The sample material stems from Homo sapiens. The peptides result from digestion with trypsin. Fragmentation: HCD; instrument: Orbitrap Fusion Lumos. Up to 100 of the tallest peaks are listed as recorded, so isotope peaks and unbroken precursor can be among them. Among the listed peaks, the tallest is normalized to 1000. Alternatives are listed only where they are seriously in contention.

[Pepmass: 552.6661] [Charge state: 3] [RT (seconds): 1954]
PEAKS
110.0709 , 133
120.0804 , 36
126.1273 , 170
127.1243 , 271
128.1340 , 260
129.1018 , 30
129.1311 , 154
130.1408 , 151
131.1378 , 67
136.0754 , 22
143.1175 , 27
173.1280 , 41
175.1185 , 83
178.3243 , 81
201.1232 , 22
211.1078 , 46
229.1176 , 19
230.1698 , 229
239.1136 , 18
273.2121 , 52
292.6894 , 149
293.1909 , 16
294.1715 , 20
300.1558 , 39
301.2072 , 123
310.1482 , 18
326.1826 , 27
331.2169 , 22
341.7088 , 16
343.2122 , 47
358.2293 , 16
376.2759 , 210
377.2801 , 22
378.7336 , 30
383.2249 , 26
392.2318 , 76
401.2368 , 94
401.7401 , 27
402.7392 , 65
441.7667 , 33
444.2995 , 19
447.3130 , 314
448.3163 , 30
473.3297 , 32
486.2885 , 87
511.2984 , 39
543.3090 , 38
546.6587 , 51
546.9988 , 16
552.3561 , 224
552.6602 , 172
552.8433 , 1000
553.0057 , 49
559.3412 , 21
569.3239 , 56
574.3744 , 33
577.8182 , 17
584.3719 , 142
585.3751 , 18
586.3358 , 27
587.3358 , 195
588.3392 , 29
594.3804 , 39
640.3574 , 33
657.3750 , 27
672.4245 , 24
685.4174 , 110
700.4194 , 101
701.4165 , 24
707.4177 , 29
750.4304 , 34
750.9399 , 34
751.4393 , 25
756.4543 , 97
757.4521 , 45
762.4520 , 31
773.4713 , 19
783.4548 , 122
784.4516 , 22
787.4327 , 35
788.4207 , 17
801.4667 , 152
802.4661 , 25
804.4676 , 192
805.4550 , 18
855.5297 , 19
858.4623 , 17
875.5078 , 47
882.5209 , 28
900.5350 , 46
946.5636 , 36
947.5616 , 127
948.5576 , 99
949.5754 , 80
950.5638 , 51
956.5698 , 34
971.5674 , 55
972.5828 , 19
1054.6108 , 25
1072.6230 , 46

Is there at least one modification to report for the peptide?
Yes, as follows: a TMT 6/10/11-plex tag on the N-terminus and a TMT 6/10/11-plex tag on K12.

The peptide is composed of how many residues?
12 residues in total.

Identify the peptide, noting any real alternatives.
[+229.1629]-AGQTITVATHAK[+229.1629]
Reliability: 0.99

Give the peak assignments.
376.2759 [y1], 447.3130 [y2], 584.3719 [y3], 292.6894 [y3++], 685.4174 [y4], 343.2122 [y4++], 756.4543 [y5], 378.7336 [y5++], 855.5297 [y6], 956.5698 [y7], 301.2072 [b1], 358.2293 [b2], 486.2885 [b3], 587.3358 [b4], 700.4194 [b5], 801.4667 [b6], 900.5350 [b7], 971.5674 [b8], 1072.6230 [b9], 569.3239 [b4-H2O], 783.4548 [b6-H2O], 882.5209 [b7-H2O], 1054.6108 [b9-H2O], 273.2121 [a1], 559.3412 [a4], 672.4245 [a5], 773.4713 [a6], 546.6587 [p-H2O+++], 173.1280 [TV-CO internal], 201.1232 [TV internal], 239.1136 [TH internal], 110.0709 [immonium H], 230.1698 [cleaved tag], 126.1273 [tag reporter], 127.1243 [tag reporter], 128.1340 [tag reporter], 129.1311 [tag reporter], 130.1408 [tag reporter], 131.1378 [tag reporter], 293.1909 [y3++ iso1], 377.2801 [y1 iso1], 448.3163 [y2 iso1], 585.3751 [y3 iso1], 588.3392 [b4 iso1], 701.4165 [b5 iso1], 757.4521 [y5 iso1], 784.4516 [b6-H2O iso1], 802.4661 [b6 iso1]